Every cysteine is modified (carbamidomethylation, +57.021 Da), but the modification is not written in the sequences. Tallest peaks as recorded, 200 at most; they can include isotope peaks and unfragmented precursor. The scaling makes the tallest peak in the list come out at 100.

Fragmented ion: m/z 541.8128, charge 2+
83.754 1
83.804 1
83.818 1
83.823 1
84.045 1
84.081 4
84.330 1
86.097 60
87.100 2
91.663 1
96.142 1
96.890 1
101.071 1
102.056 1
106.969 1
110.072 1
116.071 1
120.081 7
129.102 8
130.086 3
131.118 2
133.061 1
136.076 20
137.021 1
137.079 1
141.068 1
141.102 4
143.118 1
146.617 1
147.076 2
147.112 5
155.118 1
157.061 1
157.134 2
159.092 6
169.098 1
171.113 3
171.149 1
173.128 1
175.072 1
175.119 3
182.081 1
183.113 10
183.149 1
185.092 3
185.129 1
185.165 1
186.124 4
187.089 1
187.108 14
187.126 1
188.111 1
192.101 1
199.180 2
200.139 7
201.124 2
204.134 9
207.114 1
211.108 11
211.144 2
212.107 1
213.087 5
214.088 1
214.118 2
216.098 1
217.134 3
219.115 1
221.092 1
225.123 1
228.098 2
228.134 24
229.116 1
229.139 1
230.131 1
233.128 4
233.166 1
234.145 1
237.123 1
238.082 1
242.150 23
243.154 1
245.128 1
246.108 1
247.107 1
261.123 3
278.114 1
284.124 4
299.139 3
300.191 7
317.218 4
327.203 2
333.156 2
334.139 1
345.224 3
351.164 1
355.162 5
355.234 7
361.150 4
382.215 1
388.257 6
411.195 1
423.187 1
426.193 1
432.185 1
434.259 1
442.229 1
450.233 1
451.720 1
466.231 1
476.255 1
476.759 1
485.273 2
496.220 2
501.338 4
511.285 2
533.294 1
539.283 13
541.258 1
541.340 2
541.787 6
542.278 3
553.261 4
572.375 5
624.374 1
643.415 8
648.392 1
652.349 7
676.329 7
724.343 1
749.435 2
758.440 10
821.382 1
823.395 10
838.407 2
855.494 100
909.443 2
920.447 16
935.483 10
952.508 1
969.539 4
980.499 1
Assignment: INPDAALAIGK [secure]
Precursor error: -1.9 ppm
Intensity explained: 65%
Backbone bonds with an ion: 10 of 10
Peak assignments: 84.08 (imm(K-NH3)) | 86.10 (imm(L/I)) | 87.10 (imm(L/I) 13C) | 129.10 (y1-H2O) | 130.09 (y1-NH3) | 143.12 (int IG-CO) | 147.11 (y1) | 157.13 (int AL-CO) | 171.11 (int IG) | 185.09 (int PD-CO) | 185.13 (int AL) | 186.12 (y2-H2O) | 187.11 (y2-NH3) | 187.13 (y2-H2O 13C) | 188.11 (y2-NH3 13C) | 200.14 (a2) | 204.13 (y2) | 211.11 (b2-NH3) | 213.09 (int PD) | 214.09 (int PD 13C) | 228.13 (b2) | 229.14 (b2 13C) | 242.15 (int AIG) | 243.15 (int AIG 13C) | 284.12 (int PDA) | 300.19 (y3-NH3) | 317.22 (y3) | 327.20 (int AALA) | 355.16 (int PDAA) | 355.23 (int LAIG) | 388.26 (y4) | 423.19 (b4-NH3) | 476.76 (y10-NH3 2+) | 485.27 (y10 2+) | 501.34 (y5) | 533.29 (prec-NH3 2+) | 539.28 (int PDAALA) | 572.38 (y6) | 643.42 (y7) | 758.44 (y8) | 855.49 (y9) | 952.51 (y10-NH3) | 969.54 (y10)

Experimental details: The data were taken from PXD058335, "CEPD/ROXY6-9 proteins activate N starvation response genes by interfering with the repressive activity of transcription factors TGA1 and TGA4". The sample was prepared from Arabidopsis thaliana. The sample: strain: Col-0; material: root; treatment: biotin 150 µM, 1 h; extract: streptavidin pull-down of biotinylated proteins. The digest was prepared with trypsin. What were the spectra measured on? Q Exactive HF. These are deconvoluted peaks, so an ion of higher charge, the precursor included, can appear at its 1+ m/z.